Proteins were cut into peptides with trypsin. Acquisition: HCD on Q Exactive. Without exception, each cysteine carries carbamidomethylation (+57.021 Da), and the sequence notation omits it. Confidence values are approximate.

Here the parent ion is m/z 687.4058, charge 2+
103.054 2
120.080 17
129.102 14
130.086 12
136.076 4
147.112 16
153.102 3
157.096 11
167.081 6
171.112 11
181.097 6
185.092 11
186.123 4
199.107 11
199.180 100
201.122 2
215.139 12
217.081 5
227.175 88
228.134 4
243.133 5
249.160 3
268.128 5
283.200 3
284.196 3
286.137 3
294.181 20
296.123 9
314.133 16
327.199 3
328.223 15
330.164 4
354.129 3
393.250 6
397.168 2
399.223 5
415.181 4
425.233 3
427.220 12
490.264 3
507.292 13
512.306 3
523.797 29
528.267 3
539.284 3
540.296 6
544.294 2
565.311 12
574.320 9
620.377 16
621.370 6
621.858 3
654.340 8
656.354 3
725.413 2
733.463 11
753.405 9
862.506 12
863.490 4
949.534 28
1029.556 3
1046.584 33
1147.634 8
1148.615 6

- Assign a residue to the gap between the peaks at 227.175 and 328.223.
  Measured gap 101.048 versus residue mass 101.048: a match to threonine (T).

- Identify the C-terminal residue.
  K, that is, lysine.

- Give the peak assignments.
  y(1) 147.112, y(2) 294.181, y(3) 393.250, y(4) 507.292, y(5) 620.377, y(6) 733.463, y(7) 862.506, y(8) 949.534, y(9) 1046.584, y(9)²⁺ 523.797, y(10) 1147.634, y(10)²⁺ 574.320, b(2) 227.175, b(3) 328.223, b(5) 512.306, y(1)-H2O 129.102, y(1)-NH3 130.086, y(4)-NH3 490.264, y(9)-NH3 1029.556, y(10)-H2O²⁺ 565.311, y(11)-H2O²⁺ 621.858, a(2) 199.180, int PS-CO 157.096, int PS-H2O 167.081, int TP-CO 171.112, int TP-H2O 181.097, int PS 185.092, int TP 199.107, int LT 215.139, int SE 217.081, int LN 228.134, int EI 243.133, int PSE-H2O 296.123, int PSE 314.133, int SEI 330.164, int LTPS 399.223, int TPSE 415.181, int PSEI 427.220, Imm-F 120.080

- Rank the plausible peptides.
  LLTPSEILNVFK, confident, 99%